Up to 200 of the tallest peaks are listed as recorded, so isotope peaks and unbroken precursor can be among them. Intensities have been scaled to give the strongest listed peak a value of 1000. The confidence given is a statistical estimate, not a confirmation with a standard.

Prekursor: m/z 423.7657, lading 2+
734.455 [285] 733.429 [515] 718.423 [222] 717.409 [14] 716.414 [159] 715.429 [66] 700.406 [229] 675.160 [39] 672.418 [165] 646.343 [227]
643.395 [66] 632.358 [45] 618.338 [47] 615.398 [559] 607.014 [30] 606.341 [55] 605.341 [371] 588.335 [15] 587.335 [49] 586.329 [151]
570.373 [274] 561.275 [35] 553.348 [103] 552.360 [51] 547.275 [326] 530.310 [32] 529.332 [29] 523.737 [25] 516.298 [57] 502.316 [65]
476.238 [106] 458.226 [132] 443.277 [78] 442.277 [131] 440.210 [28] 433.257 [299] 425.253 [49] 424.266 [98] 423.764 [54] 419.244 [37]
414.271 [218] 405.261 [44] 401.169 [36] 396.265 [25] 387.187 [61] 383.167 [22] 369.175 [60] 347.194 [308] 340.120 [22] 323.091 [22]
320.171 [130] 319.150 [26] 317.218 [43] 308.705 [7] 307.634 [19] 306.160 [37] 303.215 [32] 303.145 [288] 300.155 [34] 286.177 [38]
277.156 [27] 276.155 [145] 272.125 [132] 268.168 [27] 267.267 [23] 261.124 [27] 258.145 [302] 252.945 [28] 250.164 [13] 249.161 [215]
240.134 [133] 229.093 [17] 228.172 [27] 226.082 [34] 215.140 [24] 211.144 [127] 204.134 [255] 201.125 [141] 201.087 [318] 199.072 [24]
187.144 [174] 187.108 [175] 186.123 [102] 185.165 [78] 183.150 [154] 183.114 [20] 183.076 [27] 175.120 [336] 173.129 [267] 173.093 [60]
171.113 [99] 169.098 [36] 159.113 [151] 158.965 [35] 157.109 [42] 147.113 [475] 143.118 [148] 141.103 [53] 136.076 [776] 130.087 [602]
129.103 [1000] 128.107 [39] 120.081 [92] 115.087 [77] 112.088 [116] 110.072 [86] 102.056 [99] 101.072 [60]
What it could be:
#1 LYRPLGK (prob. 0.99)
Molecular formula: C40H67N11O9; Calculated monoisotopic mass: 845.5123 Da; Error: +5.3 ppm; Backbone bonds with an ion: 5 of 6; Protein match: Elongation factor G (fusA, A0A0B7GUM4); Residues the ladder does not order: L1-Y2
Assigned peaks: 129.103 y1-H2O, 136.076 immonium Y, 130.087 y1-NH3, 615.398 a5, 147.113 y1, 433.257 b3, 570.373 y5, 204.134 y2, 414.271 y4, 249.161 a2, 187.108 y2-NH3, 716.414 y6-NH3, 112.088 immonium R-NH3, 553.348 y5-NH3, 186.123 y2-H2O, 424.266 int. RPLG, 643.395 b5, 502.316 a4, 423.764 precursor(2+), 405.261 a3, 317.218 y3, 530.310 b4, 268.168 int. PLG, 250.164 a2 iso1
Probably mixed in: ISVAEAEK, 2+, precursor 423.73. Ions: 201.125 b2, 276.155 y2, 347.194 y3, 476.238 y4, 547.275 y5, 646.343 y6

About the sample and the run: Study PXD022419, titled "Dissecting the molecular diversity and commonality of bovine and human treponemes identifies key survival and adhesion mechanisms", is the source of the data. Sample details: material: cell pellet. For digestion, trypsin was used. Recorded on Q Exactive.